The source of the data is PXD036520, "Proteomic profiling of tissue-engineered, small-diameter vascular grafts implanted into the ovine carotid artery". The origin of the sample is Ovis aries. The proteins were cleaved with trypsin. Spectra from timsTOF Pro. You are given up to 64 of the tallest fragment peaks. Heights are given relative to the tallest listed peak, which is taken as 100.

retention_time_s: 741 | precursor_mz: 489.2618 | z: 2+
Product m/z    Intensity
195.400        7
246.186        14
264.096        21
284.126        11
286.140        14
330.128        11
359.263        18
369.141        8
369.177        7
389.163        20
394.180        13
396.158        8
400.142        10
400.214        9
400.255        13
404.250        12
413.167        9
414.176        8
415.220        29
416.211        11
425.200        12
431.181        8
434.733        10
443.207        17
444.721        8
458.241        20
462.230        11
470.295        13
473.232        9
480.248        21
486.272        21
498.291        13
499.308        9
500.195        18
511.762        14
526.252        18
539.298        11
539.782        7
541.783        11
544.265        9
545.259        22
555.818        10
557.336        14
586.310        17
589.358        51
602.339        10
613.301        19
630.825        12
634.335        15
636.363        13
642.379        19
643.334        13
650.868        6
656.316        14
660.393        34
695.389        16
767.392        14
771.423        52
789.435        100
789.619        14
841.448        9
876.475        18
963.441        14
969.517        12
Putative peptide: TSEATELVK, almost certain
Molecular formula: C41H72N10O17
Theoretical neutral mass: 976.5077 Da
Precursor error: +1.4 ppm
Explained intensity: 39%
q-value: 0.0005
Measured neutral mass: 976.509 Da
Residues the ladder does not order: T5-E6, V8-K9
Ion assignments:
789.435: y7
771.423: y7-H2O
589.358: y5
660.393: y6
415.220: internal ATEL
480.248: parent-H2O²⁺
389.163: b4
642.379: y6-H2O
359.263: y3
876.475: y8
246.186: y2
470.295: y4-H2O
431.181: internal EATE